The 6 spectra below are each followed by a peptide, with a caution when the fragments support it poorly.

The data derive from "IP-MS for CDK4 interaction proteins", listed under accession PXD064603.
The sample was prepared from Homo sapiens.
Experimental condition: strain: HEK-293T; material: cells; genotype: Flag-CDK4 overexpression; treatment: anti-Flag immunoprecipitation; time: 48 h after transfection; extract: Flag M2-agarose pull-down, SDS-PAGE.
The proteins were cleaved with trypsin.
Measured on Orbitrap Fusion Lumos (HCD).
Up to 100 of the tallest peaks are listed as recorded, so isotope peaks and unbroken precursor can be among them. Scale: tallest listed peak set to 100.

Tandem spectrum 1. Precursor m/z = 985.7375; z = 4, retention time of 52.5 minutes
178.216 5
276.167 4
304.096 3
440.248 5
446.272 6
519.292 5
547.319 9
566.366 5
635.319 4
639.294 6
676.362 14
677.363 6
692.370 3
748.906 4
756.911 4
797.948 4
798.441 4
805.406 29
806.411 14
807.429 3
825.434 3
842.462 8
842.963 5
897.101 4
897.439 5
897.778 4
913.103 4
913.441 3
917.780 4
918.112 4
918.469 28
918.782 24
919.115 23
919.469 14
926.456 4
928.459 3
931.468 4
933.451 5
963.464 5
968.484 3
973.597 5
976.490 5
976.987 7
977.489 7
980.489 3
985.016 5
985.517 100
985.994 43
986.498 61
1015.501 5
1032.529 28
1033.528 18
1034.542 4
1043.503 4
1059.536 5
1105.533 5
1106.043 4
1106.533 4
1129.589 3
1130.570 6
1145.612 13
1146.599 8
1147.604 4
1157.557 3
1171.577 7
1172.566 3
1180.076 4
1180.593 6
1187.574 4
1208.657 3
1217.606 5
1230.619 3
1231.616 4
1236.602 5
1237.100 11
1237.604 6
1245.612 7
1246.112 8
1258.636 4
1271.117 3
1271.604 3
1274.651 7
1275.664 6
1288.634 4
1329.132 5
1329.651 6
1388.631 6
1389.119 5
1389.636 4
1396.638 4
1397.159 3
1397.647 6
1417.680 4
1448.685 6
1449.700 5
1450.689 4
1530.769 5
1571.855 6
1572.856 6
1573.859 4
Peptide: QMELHPDKPPILLVAGKDDM(+15.99)EMC(+57.02)ELNLEETGLTR at M+1
Confidence in the match: 60%
Other candidates: QMELHPDKPPILLVAGKDDMEM(+15.99)C(+57.02)ELNLEETGLTR at M+1 (prob. 30%)
These differ only in where the modification sits.
From protein: Unconventional myosin-VI (MYO6, Q9UM54); Protein positions: 1214-1247
Peak assignments (best match):
276.167  y2
446.272  y4
547.319  y5
676.362  y6
805.406  y7
918.469  y8
1032.529  y9
1145.612  y10
1274.651  y11
639.294  b5
756.911  b13++
1187.574  b21++
1015.501  y9-NH3
1417.680  y12-NH3
635.319  b11-NH3++
797.948  b14-NH3++
1388.631  b24-H2O++
677.363  y6 iso1
806.411  y7 iso1
919.469  y8 iso1
1033.528  y9 iso1
1275.664  y11 iso1

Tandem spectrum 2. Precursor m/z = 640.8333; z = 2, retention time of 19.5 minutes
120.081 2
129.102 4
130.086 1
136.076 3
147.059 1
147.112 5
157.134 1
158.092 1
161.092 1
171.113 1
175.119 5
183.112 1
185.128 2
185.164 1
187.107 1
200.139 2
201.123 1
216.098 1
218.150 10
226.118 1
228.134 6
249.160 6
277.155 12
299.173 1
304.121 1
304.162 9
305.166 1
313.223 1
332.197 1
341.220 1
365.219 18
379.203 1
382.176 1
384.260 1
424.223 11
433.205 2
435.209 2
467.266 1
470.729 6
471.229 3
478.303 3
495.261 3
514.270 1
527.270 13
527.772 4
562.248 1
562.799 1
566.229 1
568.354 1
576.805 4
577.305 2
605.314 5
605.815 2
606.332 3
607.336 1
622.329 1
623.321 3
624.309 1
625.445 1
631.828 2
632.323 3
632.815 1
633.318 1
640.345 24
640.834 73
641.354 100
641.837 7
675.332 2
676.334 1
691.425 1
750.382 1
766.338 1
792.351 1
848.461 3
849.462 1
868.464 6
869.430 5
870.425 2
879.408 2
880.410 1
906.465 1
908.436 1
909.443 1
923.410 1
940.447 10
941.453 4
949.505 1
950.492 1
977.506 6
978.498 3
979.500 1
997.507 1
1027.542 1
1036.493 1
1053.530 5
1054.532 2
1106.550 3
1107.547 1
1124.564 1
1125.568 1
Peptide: AGVLAH(+57.02)LEEER
Confidence in the match: 90%
Modified residues: carbamidomethylation on H6; Error: -0.0 ppm
Peak assignments:
175.119  y1
304.162  y2
433.205  y3
562.248  y4
675.332  y5
435.209  y6++
940.447  y7
470.729  y7++
1053.530  y8
527.270  y8++
576.805  y9++
605.314  y10++
228.134  b3
341.220  b4
606.332  b6
848.461  b8
977.506  b9
1106.550  b10
158.092  y1-NH3
200.139  a3
313.223  a4
949.505  a9
631.828  prec-H2O++
632.323  prec-NH3++
640.834  prec++
157.134  int. LA-CO
185.128  int. LA
305.166  y2 iso1
471.229  y7++ iso1
527.772  y8++ iso1
577.305  y9++ iso1
605.815  y10++ iso1
607.336  b6 iso1
676.334  y5 iso1
849.462  b8 iso1
941.453  y7 iso1
1054.532  y8 iso1
1107.547  b10 iso1

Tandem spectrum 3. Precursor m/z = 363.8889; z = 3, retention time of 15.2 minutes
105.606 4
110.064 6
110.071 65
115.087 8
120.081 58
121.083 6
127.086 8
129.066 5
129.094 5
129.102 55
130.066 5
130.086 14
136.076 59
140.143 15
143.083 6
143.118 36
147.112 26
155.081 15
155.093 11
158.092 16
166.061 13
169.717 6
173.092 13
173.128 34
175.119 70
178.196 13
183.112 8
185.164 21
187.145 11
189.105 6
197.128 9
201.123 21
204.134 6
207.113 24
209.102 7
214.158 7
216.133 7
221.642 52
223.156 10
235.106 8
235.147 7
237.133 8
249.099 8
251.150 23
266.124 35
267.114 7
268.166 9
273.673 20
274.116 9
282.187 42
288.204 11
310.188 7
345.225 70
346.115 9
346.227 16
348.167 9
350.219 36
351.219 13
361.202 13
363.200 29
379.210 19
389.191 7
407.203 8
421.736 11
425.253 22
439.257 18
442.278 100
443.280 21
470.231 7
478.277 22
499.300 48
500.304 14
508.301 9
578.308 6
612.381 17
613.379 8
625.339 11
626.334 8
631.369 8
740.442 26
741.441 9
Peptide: VIHQLGPGLR
Confidence in the match: 99%
Modified residues: none; Error: -0.5 ppm; From protein: Mitochondrial import receptor subunit TOM40 homolog (TOMM40, O96008); Protein positions: 164-173
Peak assignments:
175.119  y1
288.204  y2
345.225  y3
442.278  y4
221.642  y4++
499.300  y5
612.381  y6
740.442  y7
439.257  y8++
350.219  b3
478.277  b4
158.092  y1-NH3
425.253  y4-NH3
185.164  a2
127.086  int. GP-CO
155.081  int. GP
223.156  int. IH-CO
251.150  int. IH
266.124  int. HQ
268.166  int. LGP
379.210  int. IHQ
110.071  H immonium
346.227  y3 iso1
351.219  b3 iso1
443.280  y4 iso1
500.304  y5 iso1
741.441  y7 iso1

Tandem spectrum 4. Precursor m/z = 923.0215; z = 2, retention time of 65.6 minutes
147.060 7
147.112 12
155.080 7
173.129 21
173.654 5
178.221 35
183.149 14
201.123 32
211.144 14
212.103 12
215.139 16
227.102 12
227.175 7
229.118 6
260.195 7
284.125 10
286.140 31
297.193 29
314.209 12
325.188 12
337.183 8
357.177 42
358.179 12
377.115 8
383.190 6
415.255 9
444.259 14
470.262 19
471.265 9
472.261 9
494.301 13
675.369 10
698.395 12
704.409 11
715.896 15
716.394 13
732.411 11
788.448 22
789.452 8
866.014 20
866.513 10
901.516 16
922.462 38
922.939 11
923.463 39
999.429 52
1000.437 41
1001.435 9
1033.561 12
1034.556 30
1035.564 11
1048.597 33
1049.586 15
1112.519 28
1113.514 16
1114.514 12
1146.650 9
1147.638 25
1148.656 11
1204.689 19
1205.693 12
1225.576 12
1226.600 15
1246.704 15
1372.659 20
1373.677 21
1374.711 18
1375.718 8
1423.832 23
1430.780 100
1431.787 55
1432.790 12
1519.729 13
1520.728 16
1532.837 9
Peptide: SILTPEGVFILNLVC(+57.02)R(+14.02)
Confidence in the match: 85%
Other candidates: anything else (prob. 15%)
Modified residues: carbamidomethylation on C15 and methylation on R16; Error: +3.0 ppm; From protein: eEF1A lysine and N-terminal methyltransferase (METTL13, Q8N6R0); Protein positions: 603-618
Peak assignments:
675.369  y5
788.448  y6
901.516  y7
1048.597  y8
1204.689  y10
1430.780  y12
715.896  y12++
201.123  b2
314.209  b3
415.255  b4
494.301  b5-H2O
173.129  a2
284.125  int. PEG
286.140  int. EGV
383.190  int. PEGV
716.394  y12++ iso1
789.452  y6 iso1
1205.693  y10 iso1
1431.787  y12 iso1
1432.790  y12 iso2

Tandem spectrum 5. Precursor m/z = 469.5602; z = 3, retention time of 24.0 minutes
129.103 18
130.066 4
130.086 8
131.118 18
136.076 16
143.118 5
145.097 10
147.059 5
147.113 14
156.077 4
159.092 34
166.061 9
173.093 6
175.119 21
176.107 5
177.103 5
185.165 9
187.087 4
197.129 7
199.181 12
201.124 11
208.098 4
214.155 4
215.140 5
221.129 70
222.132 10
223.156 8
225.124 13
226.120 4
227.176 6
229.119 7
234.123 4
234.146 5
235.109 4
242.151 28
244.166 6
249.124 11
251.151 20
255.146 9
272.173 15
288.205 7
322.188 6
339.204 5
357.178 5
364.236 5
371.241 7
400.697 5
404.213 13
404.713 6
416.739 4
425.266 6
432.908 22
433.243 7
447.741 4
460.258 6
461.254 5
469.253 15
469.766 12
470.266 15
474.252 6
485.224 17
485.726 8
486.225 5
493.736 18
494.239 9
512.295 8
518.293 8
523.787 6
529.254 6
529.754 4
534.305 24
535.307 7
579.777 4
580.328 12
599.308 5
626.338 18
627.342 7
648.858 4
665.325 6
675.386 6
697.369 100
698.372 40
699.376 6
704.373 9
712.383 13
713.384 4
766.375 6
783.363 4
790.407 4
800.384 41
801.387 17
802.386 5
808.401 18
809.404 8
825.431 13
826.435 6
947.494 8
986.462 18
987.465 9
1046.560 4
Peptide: TFTAWC(+71.04)NSHLR
Confidence in the match: 75%
Other candidates: anything else (prob. 25%)
Peak assignments:
175.119  y1
288.205  y2
425.266  y3
512.295  y4
626.338  y5
800.384  y6
400.697  y6++
986.462  y7
493.736  y7++
529.254  y8++
579.777  y9++
249.124  b2
783.363  y6-NH3
485.224  y7-NH3++
221.129  a2
159.092  W immonium
222.132  a2 iso1
485.726  y7-NH3++ iso1
486.225  y7-NH3++ iso2
494.239  y7++ iso1
529.754  y8++ iso1
627.342  y5 iso1
801.387  y6 iso1
802.386  y6 iso2
987.465  y7 iso1

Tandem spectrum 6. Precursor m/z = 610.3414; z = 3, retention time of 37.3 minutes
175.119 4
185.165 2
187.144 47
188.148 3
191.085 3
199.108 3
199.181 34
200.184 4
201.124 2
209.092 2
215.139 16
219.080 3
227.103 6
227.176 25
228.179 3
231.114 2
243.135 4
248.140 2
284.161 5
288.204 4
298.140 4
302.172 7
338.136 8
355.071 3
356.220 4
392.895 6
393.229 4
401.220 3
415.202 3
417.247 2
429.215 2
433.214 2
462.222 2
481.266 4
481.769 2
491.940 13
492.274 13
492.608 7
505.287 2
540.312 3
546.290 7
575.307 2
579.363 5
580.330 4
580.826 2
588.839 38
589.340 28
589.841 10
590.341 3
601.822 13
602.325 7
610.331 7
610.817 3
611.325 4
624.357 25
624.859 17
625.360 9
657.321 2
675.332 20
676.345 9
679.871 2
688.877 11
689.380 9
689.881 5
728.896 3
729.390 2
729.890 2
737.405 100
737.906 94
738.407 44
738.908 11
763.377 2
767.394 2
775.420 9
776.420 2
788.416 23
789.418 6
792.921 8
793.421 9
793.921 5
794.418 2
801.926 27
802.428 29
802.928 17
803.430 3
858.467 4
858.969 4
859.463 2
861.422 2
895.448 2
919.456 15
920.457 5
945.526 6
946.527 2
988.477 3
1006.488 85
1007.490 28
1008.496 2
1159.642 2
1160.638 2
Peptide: LLEPEAPGLC(+57.02)R(+14.02)PPLPR
Confidence in the match: 90%
Modified residues: carbamidomethylation on C10 and methylation on R11; Error: -0.3 ppm; From protein: Afadin (AFDN, P55196); Protein positions: 1675-1690
Peak assignments:
175.119  y1
579.363  y5
540.312  y9++
588.839  y10++
624.357  y11++
688.877  y12++
737.405  y13++
491.940  y13+++
801.926  y14++
858.467  y15++
227.176  b2
356.220  b3
1159.642  y10-NH3
580.330  y10-NH3++
679.871  y12-H2O++
728.896  y13-NH3++
792.921  y14-H2O++
199.181  a2
199.108  int. EP-CO
209.092  int. EP-H2O
215.139  int. LE-CO
227.103  int. EP
243.135  int. LE
298.140  int. PEA
200.184  a2 iso1
228.179  b2 iso1
492.274  y13+++ iso1
492.608  y13+++ iso2
589.340  y10++ iso1
589.841  y10++ iso2
590.341  y10++ iso3
624.859  y11++ iso1
625.360  y11++ iso2
689.380  y12++ iso1
689.881  y12++ iso2
737.906  y13++ iso1
738.407  y13++ iso2
738.908  y13++ iso3
793.421  y14-H2O++ iso1
793.921  y14-H2O++ iso2
794.418  y14-H2O++ iso3
802.428  y14++ iso1
802.928  y14++ iso2
803.430  y14++ iso3
858.969  y15++ iso1
859.463  y15++ iso2
1160.638  y10-NH3 iso1